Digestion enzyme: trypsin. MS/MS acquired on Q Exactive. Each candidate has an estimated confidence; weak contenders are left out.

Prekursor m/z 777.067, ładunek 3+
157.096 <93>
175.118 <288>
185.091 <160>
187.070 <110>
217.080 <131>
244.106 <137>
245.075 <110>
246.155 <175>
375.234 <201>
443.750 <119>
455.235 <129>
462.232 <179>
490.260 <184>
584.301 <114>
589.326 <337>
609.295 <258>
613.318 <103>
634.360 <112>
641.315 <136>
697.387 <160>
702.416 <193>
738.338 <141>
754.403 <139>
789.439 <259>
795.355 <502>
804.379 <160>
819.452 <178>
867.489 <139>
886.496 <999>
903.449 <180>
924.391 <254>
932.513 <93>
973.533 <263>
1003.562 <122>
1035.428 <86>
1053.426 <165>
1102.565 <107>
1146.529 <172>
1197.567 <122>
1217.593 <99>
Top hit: APSLSQIGLGSTDESPSLVDTVR
Conf.: very high, 99%
Alternative assignments: none close
Molecular formula: C98H165N27O38; Share of listed intensity explained: 59%; Cleavages seen: 14 of 22; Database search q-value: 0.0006; Residues the ladder does not order: A1-Q6, G10-T12, T21-V22
Matched peaks: 157.096: internal-PS-CO; 175.118: y1; 185.091: internal-PS; 217.080: internal-TD; 245.075: internal-DE; 375.234: y3; 443.750: y8++; 490.260: y4; 584.301: b6; 589.326: y5; 609.295: y11++; 613.318: internal-PSLVDT; 697.387: b7; 702.416: y6; 754.403: b8; 789.439: y7; 867.489: b9; 886.496: y8; 973.533: y9; 1102.565: y10; 1217.593: y11
Probable second peptide in the scan: AFVHWYVGEGMEEGEFSEAR (3+), giving 246.155: y2; 455.235: b4; 462.232: y4; 641.315: b5; 738.338: y6; 795.355: y7; 804.379: b6; 903.449: b7; 1146.529: b10